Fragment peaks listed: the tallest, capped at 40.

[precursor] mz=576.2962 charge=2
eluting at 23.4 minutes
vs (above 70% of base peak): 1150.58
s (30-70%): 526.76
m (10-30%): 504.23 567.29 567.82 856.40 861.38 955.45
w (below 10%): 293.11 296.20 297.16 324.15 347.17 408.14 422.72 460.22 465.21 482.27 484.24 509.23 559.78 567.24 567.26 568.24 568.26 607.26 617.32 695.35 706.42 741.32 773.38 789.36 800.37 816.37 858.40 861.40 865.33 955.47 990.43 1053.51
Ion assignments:
* 856.40 = y8
* 955.47 = y9 +V
* 526.76 = y10^2 +P
* 296.20 = b3 +VPV
* 567.29 = precursor-H2O^2
Best match: VPVGTTAYMGR (prob. 0.90)
Modifications: none
Elemental formula: C50H82N14O15S
Monoisotopic mass: 1150.5805 Da
Bonds covered: 3 of 10
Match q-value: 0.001
Measured neutral mass: 1150.578 Da

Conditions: This sample is of Arabidopsis thaliana origin. Recorded for this sample: material: flower buds; treatment: pull-down with RFP-Trap; extract: formaldehyde cross-linked RFP-Trap immunoprecipitate. Enzyme: trypsin. The instrument in this experiment was timsTOF Pro 2.